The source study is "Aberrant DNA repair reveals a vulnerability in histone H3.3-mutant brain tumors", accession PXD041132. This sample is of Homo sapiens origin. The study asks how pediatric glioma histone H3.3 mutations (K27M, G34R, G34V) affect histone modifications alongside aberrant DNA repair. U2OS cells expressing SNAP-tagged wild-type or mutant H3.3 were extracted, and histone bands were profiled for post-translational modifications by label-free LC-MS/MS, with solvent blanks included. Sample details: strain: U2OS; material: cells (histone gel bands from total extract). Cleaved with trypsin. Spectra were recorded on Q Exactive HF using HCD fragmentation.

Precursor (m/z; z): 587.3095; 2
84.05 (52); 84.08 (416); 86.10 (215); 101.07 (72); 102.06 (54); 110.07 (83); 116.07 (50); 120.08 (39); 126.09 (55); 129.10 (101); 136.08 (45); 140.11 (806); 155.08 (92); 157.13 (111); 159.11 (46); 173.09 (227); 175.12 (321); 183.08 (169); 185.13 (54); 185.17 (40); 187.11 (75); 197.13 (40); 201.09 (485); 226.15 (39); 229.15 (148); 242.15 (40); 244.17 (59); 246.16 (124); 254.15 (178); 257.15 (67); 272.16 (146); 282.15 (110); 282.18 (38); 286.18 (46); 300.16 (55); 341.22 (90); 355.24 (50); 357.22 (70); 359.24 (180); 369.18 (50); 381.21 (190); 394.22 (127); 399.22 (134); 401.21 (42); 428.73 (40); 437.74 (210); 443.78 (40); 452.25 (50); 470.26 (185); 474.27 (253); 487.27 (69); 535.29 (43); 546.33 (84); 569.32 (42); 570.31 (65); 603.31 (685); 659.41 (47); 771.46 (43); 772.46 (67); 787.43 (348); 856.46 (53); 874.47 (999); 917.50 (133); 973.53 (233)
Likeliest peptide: EAVSK[Propionyl]EDLAR (probable)
Modifications: propionylation on K5
Formula: C49H84N14O19
Intensity explained: 59%
Protein's organism: Homo sapiens
Order not shown by the fragments: E1-A2
Fragment matches:
874.47 y7
603.31 y5
201.09 b2
787.43 y6
175.12 y1
474.27 y4
973.53 y8
173.09 a2
86.10 L/I immonium
437.74 y7^2+
359.24 y3
183.08 b2-18
272.16 a3
394.22 y6^2+
246.16 y2
157.13 internal-LA-28
282.15 b3-18
187.11 internal-VS
487.27 y8^2+
300.16 b3
102.06 a1
185.13 internal-LA
856.46 y7-18
84.05 E-18 immonium
369.18 b4-18
159.11 internal-VS-28
428.73 y7-18^2+